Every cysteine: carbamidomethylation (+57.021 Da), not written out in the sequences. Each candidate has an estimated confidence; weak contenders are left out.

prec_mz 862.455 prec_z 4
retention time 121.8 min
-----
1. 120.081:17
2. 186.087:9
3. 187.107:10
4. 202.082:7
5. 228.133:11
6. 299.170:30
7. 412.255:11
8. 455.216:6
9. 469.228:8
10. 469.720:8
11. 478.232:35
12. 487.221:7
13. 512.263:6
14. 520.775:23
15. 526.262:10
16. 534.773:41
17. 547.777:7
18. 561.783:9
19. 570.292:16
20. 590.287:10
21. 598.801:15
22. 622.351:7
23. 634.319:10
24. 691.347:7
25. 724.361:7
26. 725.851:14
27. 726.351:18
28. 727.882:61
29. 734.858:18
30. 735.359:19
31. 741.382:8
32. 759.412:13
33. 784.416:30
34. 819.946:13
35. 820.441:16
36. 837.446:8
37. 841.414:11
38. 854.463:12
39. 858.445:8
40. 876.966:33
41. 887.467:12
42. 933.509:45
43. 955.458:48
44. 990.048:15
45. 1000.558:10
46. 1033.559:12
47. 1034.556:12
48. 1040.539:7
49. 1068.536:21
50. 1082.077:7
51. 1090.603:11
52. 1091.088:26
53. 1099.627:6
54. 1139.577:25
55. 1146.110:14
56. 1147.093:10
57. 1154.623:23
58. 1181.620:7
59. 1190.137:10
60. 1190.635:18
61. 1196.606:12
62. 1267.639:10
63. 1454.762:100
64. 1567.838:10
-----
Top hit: TNDRPSIGNLAGANSLLNALPEEVIQHTFNLK
Confidence: 99%
Modifications: none | Molecular formula: C150H244N44O49 | Calculated monoisotopic mass: 3445.7954 Da | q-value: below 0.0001 | Residues whose order the peaks leave open: T1-R4, P5-G8, P21-E23, T28-K32
Marked peaks:
- y5, 622.35
- y6, 759.41
- y7, 887.47
- y8, 1000.56
- y9, 1099.63
- y12, 1454.76
- y12++, 727.88
- y13, 1567.84
- y13++, 784.42
- y14++, 819.95
- y15++, 876.97
- y16++, 933.51
- y17++, 990.05
- y18++, 1033.56
- y19++, 1090.60
- y21++, 1154.62
- y22++, 1190.14
- b4, 487.22
- b8, 841.41
- b9, 955.46
- b9++, 478.23
- b10, 1068.54
- b10++, 534.77
- b11, 1139.58
- b11++, 570.29
- b12, 1196.61
- b12++, 598.80
- b13, 1267.64
- b13++, 634.32
- b14++, 691.35
- b15++, 734.86
- y19-NH3++, 1082.08
- y21-NH3++, 1146.11
- y22-NH3++, 1181.62
- b9-H2O++, 469.23
- b9-NH3++, 469.72
- b10-NH3++, 526.26
- b11-NH3++, 561.78
- b12-NH3++, 590.29
- b15-H2O++, 725.85
- b15-NH3++, 726.35
- a10, 1040.54
- int AN, 186.09
- int NS, 202.08
- int NL, 228.13
- int NLA, 299.17
- int LLNA, 412.26
- imm(F), 120.08
- b15++ isotope, 735.36
- y14++ isotope, 820.44
- y22++ isotope, 1190.64

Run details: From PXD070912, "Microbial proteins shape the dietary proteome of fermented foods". The digest was prepared with trypsin. Instrument = Orbitrap Exploris 480; fragmentation = HCD.